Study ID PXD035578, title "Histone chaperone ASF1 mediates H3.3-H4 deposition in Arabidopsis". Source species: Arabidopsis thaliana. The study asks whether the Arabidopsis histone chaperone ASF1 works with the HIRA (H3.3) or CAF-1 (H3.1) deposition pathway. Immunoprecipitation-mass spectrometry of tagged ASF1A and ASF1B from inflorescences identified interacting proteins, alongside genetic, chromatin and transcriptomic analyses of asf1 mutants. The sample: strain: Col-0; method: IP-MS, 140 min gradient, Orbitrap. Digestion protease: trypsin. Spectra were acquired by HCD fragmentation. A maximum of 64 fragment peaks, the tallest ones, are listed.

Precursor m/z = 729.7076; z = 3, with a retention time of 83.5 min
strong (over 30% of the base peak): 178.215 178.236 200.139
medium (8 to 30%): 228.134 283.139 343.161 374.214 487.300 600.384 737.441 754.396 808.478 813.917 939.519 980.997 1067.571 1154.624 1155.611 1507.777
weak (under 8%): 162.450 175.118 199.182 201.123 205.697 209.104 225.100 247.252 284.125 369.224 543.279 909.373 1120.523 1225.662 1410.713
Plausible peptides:
1) NIDLSHPANASQMAHILQAR (high)
Modified residues: none
Theoretical neutral mass: 2186.1015 Da
Error: -0.2 ppm
Share of listed intensity explained: 60%
Bonds covered: 15 of 19
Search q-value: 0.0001
Measured neutral mass: 2186.101 Da
Order not shown by the fragments: N1-I2, L4-S5, A8-N9, Q18-A19
Ion assignments: y1 175.118; y3 374.214; y4 487.300; y5 600.384; y6 737.441; y6++ 369.224; y7 808.478; y8 939.519; y9 1067.571; y10 1154.624; y11 1225.662; y13 1410.713; y14 1507.777; y14++ 754.396; b2 228.134; b3 343.161; b5 543.279; b11 1120.523; y15-H2O++ 813.917; a2 200.139; int. LS 201.123; int. AH 209.104; int. SH 225.100; int. PAN 283.139